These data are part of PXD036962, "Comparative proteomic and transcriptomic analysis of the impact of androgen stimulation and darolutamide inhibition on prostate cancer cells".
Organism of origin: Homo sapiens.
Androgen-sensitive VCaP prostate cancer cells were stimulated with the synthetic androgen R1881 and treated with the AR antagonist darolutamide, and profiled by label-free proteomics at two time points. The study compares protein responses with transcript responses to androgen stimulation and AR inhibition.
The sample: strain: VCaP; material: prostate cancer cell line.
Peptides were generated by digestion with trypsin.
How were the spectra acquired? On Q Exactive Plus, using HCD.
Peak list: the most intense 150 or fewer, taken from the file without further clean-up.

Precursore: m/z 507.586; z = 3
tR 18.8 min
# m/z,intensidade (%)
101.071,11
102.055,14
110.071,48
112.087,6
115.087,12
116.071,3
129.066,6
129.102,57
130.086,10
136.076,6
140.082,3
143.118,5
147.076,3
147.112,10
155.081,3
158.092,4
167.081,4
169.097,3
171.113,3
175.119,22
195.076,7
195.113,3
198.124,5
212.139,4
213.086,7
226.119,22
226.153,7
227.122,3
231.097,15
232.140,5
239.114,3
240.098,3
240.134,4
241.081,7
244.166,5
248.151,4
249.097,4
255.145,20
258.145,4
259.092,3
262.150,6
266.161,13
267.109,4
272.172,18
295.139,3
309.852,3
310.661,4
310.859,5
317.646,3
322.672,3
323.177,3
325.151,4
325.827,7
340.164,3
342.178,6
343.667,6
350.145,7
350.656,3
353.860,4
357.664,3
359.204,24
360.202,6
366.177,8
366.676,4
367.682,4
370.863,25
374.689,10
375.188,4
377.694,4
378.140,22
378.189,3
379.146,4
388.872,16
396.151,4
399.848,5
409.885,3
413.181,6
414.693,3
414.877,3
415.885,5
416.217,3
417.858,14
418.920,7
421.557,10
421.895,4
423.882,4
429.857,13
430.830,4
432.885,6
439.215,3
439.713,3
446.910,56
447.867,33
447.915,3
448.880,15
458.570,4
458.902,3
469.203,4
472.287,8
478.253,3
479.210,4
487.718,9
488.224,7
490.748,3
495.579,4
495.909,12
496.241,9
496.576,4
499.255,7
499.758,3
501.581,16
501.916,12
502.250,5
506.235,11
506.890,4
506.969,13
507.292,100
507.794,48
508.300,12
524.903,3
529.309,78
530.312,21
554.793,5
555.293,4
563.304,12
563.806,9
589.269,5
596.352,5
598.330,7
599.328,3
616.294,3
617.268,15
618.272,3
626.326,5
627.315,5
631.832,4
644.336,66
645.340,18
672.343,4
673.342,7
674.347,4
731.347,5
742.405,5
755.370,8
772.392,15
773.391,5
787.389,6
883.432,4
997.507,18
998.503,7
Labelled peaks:
175.119: y(1) +R
272.172: y(2) +P
359.204: y(3) +S
472.287: y(4) +I
529.309: y(5) +G
644.336: y(6) +N[+0.9840]
322.672: y(6)++
772.392: y(7) +Q
997.507: y(9) +PQ
499.255: y(9)++
563.304: y(10)++ +K
631.832: y(11)++ +H
421.557: y(11)+++
259.092: b(2) +EE
396.151: b(3) +H
439.215: b(7)++
158.092: y(1)-NH3
255.145: y(2)-NH3
342.178: y(3)-NH3
626.326: y(6)-H2O
627.315: y(6)-NH3
755.370: y(7)-NH3
377.694: y(7)-H2O++
378.189: y(7)-NH3++
883.432: y(8)-NH3
490.748: y(9)-NH3++
554.793: y(10)-NH3++
241.081: b(2)-H2O
378.140: b(3)-H2O
731.347: b(6)-H2O
366.177: b(6)-H2O++
487.718: b(8)-H2O++
616.294: b(11)-H2O++
102.055: a(1)
231.097: a(2)
501.581: parent-H2O+++
143.118: GI-CO internal
171.113: GI internal
198.124: PQ-CO internal
226.119: PQ internal
226.153: KP internal
239.114: EH-CO internal
240.134: GIS-H2O internal
249.097: EH-H2O internal
258.145: GIS internal
266.161: HK internal
267.109: EH internal
469.203: PQQN[+0.9840] internal
101.071: immonium Q
110.071: immonium H
112.087: immonium R-NH3
227.122: PQ internal 13C
366.676: b(6)-H2O++ 13C
379.146: b(3)-H2O 13C
421.895: y(11)+++ 13C
439.713: b(7)++ 13C
488.224: b(8)-H2O++ 13C
499.758: y(9)++ 13C
501.916: parent-H2O+++ 13C
502.250: parent-H2O+++ 13C2
530.312: y(5) 13C
555.293: y(10)-NH3++ 13C
563.806: y(10)++ 13C
645.340: y(6) 13C
773.391: y(7) 13C
998.503: y(9) 13C
Top hit: EEHKPQQN[+0.9840]GISPR (prob. 0.99)
Modified residues: deamidation on N8
Chemical formula: C63H101N21O23
Calculated mass: 1519.7379 Da
Explained intensity: 48%
Bond coverage: 10 of 12
Taxon: Homo sapiens